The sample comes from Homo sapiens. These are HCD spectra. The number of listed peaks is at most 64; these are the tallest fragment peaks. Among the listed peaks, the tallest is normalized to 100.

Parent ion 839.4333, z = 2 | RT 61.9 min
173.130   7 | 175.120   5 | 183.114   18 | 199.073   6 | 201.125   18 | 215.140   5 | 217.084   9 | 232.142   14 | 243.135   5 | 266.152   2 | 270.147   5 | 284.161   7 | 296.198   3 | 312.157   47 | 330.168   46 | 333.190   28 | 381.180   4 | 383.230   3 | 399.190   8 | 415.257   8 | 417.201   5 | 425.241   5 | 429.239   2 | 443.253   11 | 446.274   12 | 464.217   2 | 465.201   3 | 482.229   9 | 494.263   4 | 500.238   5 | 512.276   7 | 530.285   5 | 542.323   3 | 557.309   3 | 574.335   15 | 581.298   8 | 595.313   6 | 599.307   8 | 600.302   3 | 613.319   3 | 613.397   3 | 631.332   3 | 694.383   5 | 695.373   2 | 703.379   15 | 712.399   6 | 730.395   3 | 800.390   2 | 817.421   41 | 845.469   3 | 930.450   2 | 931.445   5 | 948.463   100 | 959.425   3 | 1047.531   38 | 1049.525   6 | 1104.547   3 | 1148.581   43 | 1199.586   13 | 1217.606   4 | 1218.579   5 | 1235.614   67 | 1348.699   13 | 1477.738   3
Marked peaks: {"y1+ +R": 175.120, "y2+ +G": 232.142, "y3+ +T": 333.190, "y4+ +I": 446.274, "y5+ +Q": 574.335, "y6+ +E": 703.379, "y7+ +N": 817.421, "y8+ +M": 948.463, "y9+ +V": 1047.531, "y10+ +T": 1148.581, "y11+ +S": 1235.614, "y12+ +L": 1348.699, "y13+ +E": 1477.738, "b2+ +LS": 201.125, "b3+ +E": 330.168, "b4+ +L": 443.253, "b5+ +S": 530.285, "b6+ +T": 631.332, "y5-NH3+": 557.309, "y7-NH3+": 800.390, "y8-H2O+": 930.450, "y8-NH3+": 931.445, "y11-H2O+": 1217.606, "y11-NH3+": 1218.579, "b2-H2O+": 183.114, "b3-H2O+": 312.157, "b4-H2O+": 425.241, "b5-H2O+": 512.276, "b6-H2O+": 613.319, "b7-H2O+": 712.399, "a2+": 173.130, "a4+": 415.257, "int. SE-H2O": 199.073, "int. IT": 215.140, "int. SE": 217.084, "int. EL": 243.135, "int. SELS": 417.201}
Potential peptides:
* LSELSTVMNEQITGR | 99%
Calculated mass: 1676.8403 Da | Error: +7.0 ppm | Intensity explained: 83% | Taxon: Homo sapiens | Neutral mass: 1676.852 Da | Order taken from the database: L1-S2